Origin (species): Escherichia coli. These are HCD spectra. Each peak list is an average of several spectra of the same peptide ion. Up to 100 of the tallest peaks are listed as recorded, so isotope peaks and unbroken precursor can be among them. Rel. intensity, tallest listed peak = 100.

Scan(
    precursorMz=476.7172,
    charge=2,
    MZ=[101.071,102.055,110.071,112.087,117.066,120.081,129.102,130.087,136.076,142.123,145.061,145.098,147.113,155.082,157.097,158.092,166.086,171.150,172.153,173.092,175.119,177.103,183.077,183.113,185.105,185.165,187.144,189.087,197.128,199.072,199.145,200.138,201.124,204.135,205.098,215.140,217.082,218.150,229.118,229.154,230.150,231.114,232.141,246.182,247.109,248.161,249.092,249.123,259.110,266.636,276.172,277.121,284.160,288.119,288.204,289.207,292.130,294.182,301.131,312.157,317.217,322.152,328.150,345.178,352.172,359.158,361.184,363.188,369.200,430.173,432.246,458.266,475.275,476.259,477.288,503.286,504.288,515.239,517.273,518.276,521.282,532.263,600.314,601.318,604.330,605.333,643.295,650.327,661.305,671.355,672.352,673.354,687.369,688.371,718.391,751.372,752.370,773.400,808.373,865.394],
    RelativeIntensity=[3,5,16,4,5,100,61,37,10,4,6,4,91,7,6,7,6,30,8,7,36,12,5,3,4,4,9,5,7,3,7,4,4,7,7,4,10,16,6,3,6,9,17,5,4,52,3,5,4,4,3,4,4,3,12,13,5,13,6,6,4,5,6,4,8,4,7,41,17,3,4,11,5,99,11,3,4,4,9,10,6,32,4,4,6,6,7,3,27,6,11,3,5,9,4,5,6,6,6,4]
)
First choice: SGFQ[+0.9840]YHGR
Match confidence: confident, 99%
Runners-up: none
Monoisotopic mass: 951.4199 Da; Share of listed intensity explained: 26%; Organism: Escherichia coli; Stretches of unproven order: none
Fragment annotation:
175.119 y1
232.141 y2
369.200 y3
532.263 y4
266.636 y4++
661.305 y5
808.373 y6
865.394 y7
145.061 b2
292.130 b3
158.092 y1-NH3
352.172 y3-NH3
515.239 y4-NH3
117.066 a2
430.173 int. Q[+0.9840]YH
110.071 Imm-H
112.087 Imm-R-NH3
120.081 Imm-F
136.076 Imm-Y